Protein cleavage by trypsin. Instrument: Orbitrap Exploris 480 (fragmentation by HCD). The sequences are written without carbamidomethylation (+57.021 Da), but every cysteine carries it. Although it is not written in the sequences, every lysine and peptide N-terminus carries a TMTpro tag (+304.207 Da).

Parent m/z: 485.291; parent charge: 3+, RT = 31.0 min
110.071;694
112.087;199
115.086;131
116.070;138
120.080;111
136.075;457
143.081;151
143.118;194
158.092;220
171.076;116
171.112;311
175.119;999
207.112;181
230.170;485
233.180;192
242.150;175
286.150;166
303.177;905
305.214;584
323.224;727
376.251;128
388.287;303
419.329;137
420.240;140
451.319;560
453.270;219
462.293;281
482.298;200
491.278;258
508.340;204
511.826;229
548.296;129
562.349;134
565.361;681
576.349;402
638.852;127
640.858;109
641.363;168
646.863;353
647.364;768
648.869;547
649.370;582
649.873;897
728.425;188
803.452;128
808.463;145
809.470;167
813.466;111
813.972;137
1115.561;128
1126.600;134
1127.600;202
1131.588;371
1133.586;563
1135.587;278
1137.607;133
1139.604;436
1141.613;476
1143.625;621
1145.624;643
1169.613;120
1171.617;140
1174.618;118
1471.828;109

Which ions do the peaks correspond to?
112.09 = Imm-R-NH3, 158.09 = y1-NH3, 175.12 = y1, 286.15 = y2-NH3, 303.18 = y2, 305.21 = tag ion, 376.25 = b1, 462.29 = b3^2, 482.30 = y5^2, 491.28 = b2, 511.83 = b4^2, 576.35 = b5^2

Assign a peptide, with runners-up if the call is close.
ADKVEQR, probability 99%